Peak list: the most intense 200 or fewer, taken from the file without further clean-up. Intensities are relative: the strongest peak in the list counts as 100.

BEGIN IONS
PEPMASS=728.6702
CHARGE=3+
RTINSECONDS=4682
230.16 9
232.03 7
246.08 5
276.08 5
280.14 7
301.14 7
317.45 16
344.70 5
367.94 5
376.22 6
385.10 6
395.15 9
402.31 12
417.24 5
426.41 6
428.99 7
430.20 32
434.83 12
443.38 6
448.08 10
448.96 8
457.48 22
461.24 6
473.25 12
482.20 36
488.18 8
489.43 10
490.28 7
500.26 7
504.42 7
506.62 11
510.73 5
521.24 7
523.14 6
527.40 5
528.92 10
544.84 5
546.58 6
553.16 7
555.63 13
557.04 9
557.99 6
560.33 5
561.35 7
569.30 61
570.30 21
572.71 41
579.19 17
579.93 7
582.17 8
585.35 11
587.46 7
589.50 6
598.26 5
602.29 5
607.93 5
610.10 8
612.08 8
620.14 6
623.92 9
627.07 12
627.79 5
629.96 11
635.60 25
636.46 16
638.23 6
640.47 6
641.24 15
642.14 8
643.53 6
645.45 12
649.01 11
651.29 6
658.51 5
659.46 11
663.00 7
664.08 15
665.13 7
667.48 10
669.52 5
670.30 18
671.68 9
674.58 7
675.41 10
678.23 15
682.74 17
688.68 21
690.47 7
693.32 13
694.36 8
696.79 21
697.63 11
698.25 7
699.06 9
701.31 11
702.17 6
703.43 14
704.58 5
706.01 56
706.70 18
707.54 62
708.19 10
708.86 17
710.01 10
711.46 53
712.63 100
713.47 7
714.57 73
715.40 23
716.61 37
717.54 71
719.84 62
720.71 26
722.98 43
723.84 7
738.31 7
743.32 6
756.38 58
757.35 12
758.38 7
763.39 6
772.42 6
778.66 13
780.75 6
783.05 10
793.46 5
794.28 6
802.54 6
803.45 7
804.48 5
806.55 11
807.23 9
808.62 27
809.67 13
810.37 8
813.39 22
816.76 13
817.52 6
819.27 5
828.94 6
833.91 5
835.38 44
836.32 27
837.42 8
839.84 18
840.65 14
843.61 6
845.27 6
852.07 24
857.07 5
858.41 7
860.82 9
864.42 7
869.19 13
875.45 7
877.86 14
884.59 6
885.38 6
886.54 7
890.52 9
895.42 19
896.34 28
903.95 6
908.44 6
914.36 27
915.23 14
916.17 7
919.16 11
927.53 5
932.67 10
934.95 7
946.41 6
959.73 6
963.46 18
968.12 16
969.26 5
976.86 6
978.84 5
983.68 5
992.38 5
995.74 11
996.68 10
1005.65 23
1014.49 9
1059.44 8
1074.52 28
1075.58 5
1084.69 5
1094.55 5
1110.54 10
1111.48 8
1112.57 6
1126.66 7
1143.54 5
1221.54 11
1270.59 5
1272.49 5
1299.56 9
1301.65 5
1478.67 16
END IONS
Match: [+229.1629]-SIPNDGTC[+57.0215]FQEHSSYGR
ID confidence: 99%
Competing matches: nothing close
PTMs: a TMT 6/10/11-plex tag on the N-terminus and carbamidomethylation on C8 | Molecular formula: C89[13C]4H139N26[15N]O32S | Bond coverage: 14 of 16 | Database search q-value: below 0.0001 | Protein: 5-azacytidine-induced protein 2 (AZI2, Q9H6S1) | Residues: 325-341 | Precursor neutral mass: 2182.989 Da | Residues the ladder does not order: S1-I2, N4-D5
Ions assigned: y(2) +GR 232.03, y(3) +Y 395.15, y(4) +S 482.20, y(5) +S 569.30, y(7) +EH 835.38, y(8) +Q 963.46, y(9) +F 1110.54, y(9)++ 555.63, y(10) +C[+57.0215] 1270.59, y(12)++ +GT 714.57, y(15)++ +PND 877.86, b(2) +[+229.1629]-SI 430.20, b(3) +P 527.40, b(5) +ND 756.38, b(6) +G 813.39, b(7) +T 914.36, b(8) +C[+57.0215] 1074.52, b(9) +F 1221.54, b(10)++ +Q 675.41, b(11) +E 1478.67, b(12)++ +H 808.62, b(13)++ +S 852.07, b(14)++ +S 895.42, b(15)++ +Y 976.86, b(16)++ +G 1005.65, b(8)-H2O++ 528.92, p-H2O+++ 722.98, y(5) 13C 570.30, b(5) 13C 757.35, y(7) 13C 836.32, b(7) 13C 915.23, b(8) 13C 1075.58, y(9) 13C 1111.48

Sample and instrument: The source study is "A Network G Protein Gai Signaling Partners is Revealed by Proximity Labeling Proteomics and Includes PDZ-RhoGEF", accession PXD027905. Derived from Homo sapiens. The protease used was trypsin. The mass spectrometer used was Orbitrap Fusion, with CID as the fragmentation method. The fragment scans are low resolution (about ±0.5 m/z).